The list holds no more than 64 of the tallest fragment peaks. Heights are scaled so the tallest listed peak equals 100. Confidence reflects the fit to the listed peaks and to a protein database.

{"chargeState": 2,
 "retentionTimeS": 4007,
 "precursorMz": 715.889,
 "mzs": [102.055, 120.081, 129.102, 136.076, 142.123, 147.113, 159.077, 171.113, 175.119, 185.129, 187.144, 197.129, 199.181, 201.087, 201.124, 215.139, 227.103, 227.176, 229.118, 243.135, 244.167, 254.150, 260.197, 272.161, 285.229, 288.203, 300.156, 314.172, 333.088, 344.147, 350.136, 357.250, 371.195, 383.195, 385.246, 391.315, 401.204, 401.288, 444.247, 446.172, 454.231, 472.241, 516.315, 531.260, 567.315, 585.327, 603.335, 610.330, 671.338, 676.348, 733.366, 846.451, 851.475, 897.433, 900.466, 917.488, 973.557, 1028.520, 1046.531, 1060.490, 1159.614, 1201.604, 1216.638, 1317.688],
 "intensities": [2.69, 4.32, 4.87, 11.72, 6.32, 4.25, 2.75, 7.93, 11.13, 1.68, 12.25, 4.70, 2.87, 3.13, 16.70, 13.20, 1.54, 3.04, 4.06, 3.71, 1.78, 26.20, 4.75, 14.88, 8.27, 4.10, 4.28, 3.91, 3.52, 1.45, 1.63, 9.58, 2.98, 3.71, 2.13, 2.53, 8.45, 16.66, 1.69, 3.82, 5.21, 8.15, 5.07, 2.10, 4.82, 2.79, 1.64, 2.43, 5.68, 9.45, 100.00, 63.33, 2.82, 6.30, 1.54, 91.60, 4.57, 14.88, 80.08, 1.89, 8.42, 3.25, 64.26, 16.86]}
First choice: ITGLEALGC(+57.02)DILR (99%)
Mods: carbamidomethylation on C9
Elemental formula: C61H107N17O20S
Bonds covered: 12 of 12
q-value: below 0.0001
Protein: 4-hydroxy-3-methylbut-2-en-1-yl diphosphate synthase (flavodoxin) (ispG, A0A0B7GXU9)
Residues: 51-63
Observed mass: 1429.763 Da
Residues whose order the peaks leave open: none
Annotated peaks:
imm E 102.055
int. TG 159.077
int. GL 171.113
y1 175.119
int. AL 185.129
a2 187.144
b2-H2O 197.129
int. IL-CO 199.181
int. EA 201.087
int. DI-CO 201.124
b2 215.139
int. IL 227.176
int. DI 229.118
int. LE 243.135
a3 244.167
b3-H2O 254.150
b3 272.161
y2 288.203
int. GLE 300.156
int. LEA 314.172
int. GC(+57.02)D 333.088
a4 357.250
int. GLEA 371.195
b4 385.246
int. TGLE 401.204
y3 401.288
int. LGC(+57.02)D 446.172
y4 516.315
b6-H2O 567.315
b6 585.327
y5 676.348
y6 733.366
y7 846.451
y8-NH3 900.466
y8 917.488
y9-H2O 1028.520
y9 1046.531
y10 1159.614
y11 1216.638
y12 1317.688
Probable second peptide in the scan: KQDVAEPEYIGSLIVEDIK, charge 3, m/z 716.05; its peaks: y1 147.113, y2 260.197, y5 603.335, b6 671.338, b8 897.433, y9 973.557, b9 1060.490

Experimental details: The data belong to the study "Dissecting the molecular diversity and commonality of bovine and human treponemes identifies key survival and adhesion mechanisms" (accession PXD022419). Cell pellets lysed in SDS/DTT with heating and sonication, FASP digestion with trypsin, desalted; nanoLC on a 50 cm C18 column with a 90 min gradient; Q Exactive data-dependent top-10 HCD. enzyme=trypsin. The measurements were made on Q Exactive.